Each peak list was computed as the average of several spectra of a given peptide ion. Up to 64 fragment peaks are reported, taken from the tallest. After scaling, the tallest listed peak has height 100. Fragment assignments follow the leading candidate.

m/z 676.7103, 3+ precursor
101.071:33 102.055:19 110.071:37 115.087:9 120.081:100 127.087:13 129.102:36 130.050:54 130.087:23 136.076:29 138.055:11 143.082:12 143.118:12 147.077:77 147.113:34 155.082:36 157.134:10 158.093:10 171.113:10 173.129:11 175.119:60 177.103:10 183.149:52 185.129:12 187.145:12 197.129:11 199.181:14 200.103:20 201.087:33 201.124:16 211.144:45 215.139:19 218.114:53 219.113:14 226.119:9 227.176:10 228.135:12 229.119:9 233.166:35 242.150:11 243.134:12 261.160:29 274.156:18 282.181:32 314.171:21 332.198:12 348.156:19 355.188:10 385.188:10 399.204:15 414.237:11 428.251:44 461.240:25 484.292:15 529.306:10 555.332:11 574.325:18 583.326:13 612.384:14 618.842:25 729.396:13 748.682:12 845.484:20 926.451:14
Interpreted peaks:
147.077: y1 +Q
218.114: y2 +A
428.251: y4 +PL
729.396: y7 +PGF
261.160: b2 +IF
332.198: b3 +A
461.240: b4 +E
574.325: b5 +L
845.484: b8 +LTG
130.050: y1-NH3
200.103: y2-H2O
201.087: y2-NH3
314.171: y3-NH3
233.166: a2
242.150: int(GLA)
282.181: int(PLA)
348.156: int(FAE)
399.204: int(PGFP)
583.326: int(PGFPLA)
101.071: imm(Q)
102.055: imm(E)
120.081: imm(F)
219.113: y2 isotope
Assignment: IFAELLTGLAAAQPGFPLAQ - 0.90
Modifications: none
Molecular formula: C96H150N22O26
Matched intensity: 49%
Bonds covered: 9 of 19
Taxon: Escherichia coli
Residues the ladder does not order: I1-F2, L6-G8, L9-Q13, P14-F16, P17-L18

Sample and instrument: In terms of species, the sample is from Escherichia coli. The fragments were produced by HCD.